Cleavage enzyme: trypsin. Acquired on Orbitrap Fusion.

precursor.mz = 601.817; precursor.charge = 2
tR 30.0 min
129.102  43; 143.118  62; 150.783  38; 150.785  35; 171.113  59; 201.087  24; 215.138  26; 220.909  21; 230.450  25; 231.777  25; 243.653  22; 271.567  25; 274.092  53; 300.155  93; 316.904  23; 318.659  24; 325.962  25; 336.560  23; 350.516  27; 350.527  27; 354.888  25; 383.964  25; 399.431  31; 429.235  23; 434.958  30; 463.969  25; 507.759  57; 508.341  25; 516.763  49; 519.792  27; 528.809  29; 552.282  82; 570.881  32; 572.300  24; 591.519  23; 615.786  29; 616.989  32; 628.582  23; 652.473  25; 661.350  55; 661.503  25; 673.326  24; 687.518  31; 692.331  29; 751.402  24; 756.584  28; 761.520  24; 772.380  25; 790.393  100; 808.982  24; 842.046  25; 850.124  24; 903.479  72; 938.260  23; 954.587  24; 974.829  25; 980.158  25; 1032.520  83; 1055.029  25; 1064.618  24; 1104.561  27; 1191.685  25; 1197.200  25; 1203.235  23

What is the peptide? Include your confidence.
VAEIEAAEKDK (99%)

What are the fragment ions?
129.102 y1-H2O
143.118 a2
171.113 b2
300.155 b3
507.759 y9-H2O^2+
516.763 y9^2+
552.282 y10^2+
572.300 y5-H2O
661.350 y6
772.380 y7-H2O
790.393 y7
903.479 y8
1032.520 y9